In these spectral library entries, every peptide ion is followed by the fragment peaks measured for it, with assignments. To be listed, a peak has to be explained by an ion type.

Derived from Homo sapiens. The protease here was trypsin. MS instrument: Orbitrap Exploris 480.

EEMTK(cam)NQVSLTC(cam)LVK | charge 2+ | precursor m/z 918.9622
129.101;22% = y1-H2O,
130.084;14% = y1-NH3,
133.044;17% = immonium C(cam),
147.113;30% = y1,
231.098;12% = a2,
241.084;10% = b2-H2O,
259.093;39% = b2,
262.086;6% = internal-TC(cam),
287.172;10% = internal-TK(cam),
359.264;15% = y3,
375.169;10% = internal-LTC(cam),
390.134;12% = b3,
473.175;10% = b4-H2O,
491.180;8% = b4,
519.296;28% = y4,
543.747;17% = b9-H2O++,
552.753;7% = b9++,
600.288;10% = b10-H2O++,
620.343;32% = y5,
650.812;20% = b11-H2O++,
658.280;7% = b5-H2O,
659.819;7% = b11++,
660.314;7% = b11++ isotope,
673.876;28% = y11++,
676.303;8% = b5,
724.401;28% = y12++,
733.427;18% = y6,
772.330;13% = b6-H2O,
780.911;7% = y13-H2O++,
820.459;79% = y7,
909.956;67% = p-H2O++,
999.451;18% = b8-H2O,
1017.467;35% = b8,
1030.563;12% = y9-NH3,
1047.586;42% = y9,
1086.486;14% = b9-H2O,
1104.497;12% = b9,
1144.603;12% = y10-NH3,
1161.629;100% = y10,
1199.578;10% = b10-H2O,
1217.583;9% = b10,
1300.627;11% = b11-H2O,
1318.631;9% = b11,
1346.746;27% = y11,
1447.793;18% = y12
Conf.: probable, 90%